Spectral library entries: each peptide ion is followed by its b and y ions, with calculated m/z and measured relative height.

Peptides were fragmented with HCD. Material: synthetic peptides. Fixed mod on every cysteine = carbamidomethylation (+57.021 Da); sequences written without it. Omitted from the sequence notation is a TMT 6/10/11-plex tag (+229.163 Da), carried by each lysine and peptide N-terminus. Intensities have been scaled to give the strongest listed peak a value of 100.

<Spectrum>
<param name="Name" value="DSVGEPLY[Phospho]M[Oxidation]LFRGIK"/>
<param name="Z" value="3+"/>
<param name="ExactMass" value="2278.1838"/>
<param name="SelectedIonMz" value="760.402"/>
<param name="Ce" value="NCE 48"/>
<mz>717.362 345.197 432.229 376.276 546.381 588.319 531.298 927.498 489.360 425.279 481.821 814.414 351.745 849.551 702.482 962.635 1170.528</mz>
<intensity>100 76 71 64 57 50 43 16 13 11 11 11 7 3 2 2 2</intensity>
<ion>"b(5)" "b(1)" "b(2)" "y(1)" "y(3)" "b(4)" "b(3)" "b(7)" "y(2)" "y(5)^2" "y(6)^2" "b(6)" "y(4)^2" "y(5)" "y(4)" "y(6)" "b(8)"</ion>
</Spectrum>

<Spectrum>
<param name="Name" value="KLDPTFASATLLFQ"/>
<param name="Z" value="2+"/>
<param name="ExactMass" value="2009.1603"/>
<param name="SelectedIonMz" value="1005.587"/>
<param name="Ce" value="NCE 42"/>
<mz>616.376 659.892 815.539 147.076 695.411 587.428 294.145 745.935 700.512 1160.708 1013.640 1231.745 1318.777</mz>
<intensity>100 94 94 34 31 29 26 14 9 9 6 6 3</intensity>
<ion>"b(7)^2" "b(8)^2" "b(3)" "y(1)" "b(9)^2" "b(1)" "y(2)" "b(10)^2" "b(2)" "b(6)" "b(5)" "b(7)" "b(8)"</ion>
</Spectrum>

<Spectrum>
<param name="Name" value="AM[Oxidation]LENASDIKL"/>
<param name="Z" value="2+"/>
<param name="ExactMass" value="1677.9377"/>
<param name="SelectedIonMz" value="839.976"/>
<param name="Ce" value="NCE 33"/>
<mz>602.444 774.429 489.360 301.207 1077.508 448.243 989.583 690.369 1118.625 717.471 875.540 561.327 1231.710 1190.592 1378.745 962.481</mz>
<intensity>100 45 40 39 24 18 16 13 12 10 9 8 7 5 4 2</intensity>
<ion>"y(3)" "b(10)^2" "y(2)" "b(1)" "b(8)" "b(2)" "y(7)" "b(4)" "y(8)" "y(4)" "y(6)" "b(3)" "y(9)" "b(9)" "y(10)" "b(7)"</ion>
</Spectrum>

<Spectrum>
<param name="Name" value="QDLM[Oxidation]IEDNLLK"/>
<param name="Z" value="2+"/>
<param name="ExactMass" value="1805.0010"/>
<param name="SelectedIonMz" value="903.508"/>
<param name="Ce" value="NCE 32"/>
<mz>473.256 376.276 716.487 358.229 586.340 489.360 831.514 960.556 733.375 1073.640 1090.529 602.444 846.459 1204.572 1317.656 1333.760 1430.740</mz>
<intensity>100 87 67 40 40 33 27 27 20 20 20 13 7 7 7 7 7</intensity>
<ion>"b(2)" "y(1)" "y(4)" "b(1)" "b(3)" "y(2)" "y(5)" "y(6)" "b(4)" "y(7)" "b(7)" "y(3)" "b(5)" "b(8)" "b(9)" "y(9)" "b(10)"</ion>
</Spectrum>

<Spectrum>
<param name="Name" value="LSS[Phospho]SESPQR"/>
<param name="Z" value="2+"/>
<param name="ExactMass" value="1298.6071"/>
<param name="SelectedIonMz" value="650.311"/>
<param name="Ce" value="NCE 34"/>
<mz>487.262 175.119 343.254 400.230 703.337 430.286 813.359 616.305 900.391 303.178</mz>
<intensity>100 85 51 47 45 19 14 10 8 5</intensity>
<ion>"y(4)" "y(1)" "b(1)" "y(3)" "y(6)" "b(2)" "b(5)" "y(5)" "b(6)" "y(2)"</ion>
</Spectrum>

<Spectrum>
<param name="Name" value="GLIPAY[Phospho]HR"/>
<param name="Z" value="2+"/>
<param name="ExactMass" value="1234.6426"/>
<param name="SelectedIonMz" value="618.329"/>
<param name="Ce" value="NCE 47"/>
<mz>400.276 175.119 287.192 513.360 723.297 312.178 681.450 610.413 555.208 836.381 362.152 924.479</mz>
<intensity>100 95 71 67 22 14 13 4 3 3 1 1</intensity>
<ion>"b(2)" "y(1)" "b(1)" "b(3)" "y(5)" "y(2)" "b(5)" "b(4)" "y(3)" "y(6)" "y(5)^2" "b(6)"</ion>
</Spectrum>

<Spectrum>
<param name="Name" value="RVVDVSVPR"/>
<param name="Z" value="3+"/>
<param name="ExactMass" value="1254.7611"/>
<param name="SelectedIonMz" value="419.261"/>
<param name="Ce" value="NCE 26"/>
<mz>350.221 557.341 458.272 492.806 443.271 272.172 672.367 175.119 193.639 371.240 399.755 885.536 292.708 243.174 771.436 870.504</mz>
<intensity>100 47 27 23 16 11 9 8 4 4 4 4 3 2 2 2</intensity>
<ion>"b(4)^2" "y(5)" "y(4)" "b(7)^2" "b(6)^2" "y(2)" "y(6)" "y(1)" "b(1)^2" "y(3)" "b(5)^2" "b(6)" "b(3)^2" "b(2)^2" "y(7)" "y(8)"</ion>
</Spectrum>

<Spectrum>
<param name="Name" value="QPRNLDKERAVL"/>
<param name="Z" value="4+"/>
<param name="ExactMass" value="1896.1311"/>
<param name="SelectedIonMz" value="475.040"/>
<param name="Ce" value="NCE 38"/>
<mz>358.229 477.272 472.808 480.617 530.322 643.885 306.195 437.603 586.864 587.351 132.102 363.216 513.977 458.309</mz>
<intensity>100 88 75 62 62 50 38 38 38 38 25 25 25 12</intensity>
<ion>"b(1)" "b(6)^2" "y(6)^2" "b(8)^3" "y(7)^2" "y(9)^2" "b(3)^2" "b(7)^3" "y(8)^2" "y(5)" "y(1)" "b(4)^2" "y(11)^3" "y(4)"</ion>
</Spectrum>

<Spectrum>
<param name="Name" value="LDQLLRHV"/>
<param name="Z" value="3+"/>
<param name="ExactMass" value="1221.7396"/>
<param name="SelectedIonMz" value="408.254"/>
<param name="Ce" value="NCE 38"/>
<mz>458.281 524.330 586.340 343.254 255.145 484.808 411.246 637.414 699.424 118.086 812.508 262.669 319.211 765.473 880.500 968.609</mz>
<intensity>100 45 37 25 22 20 17 13 9 8 5 2 2 2 1 1</intensity>
<ion>"b(2)" "y(4)" "b(3)" "b(1)" "y(2)" "b(6)^2" "y(3)" "y(5)" "b(4)" "y(1)" "b(5)" "y(4)^2" "y(5)^2" "y(6)" "y(7)" "b(6)"</ion>
</Spectrum>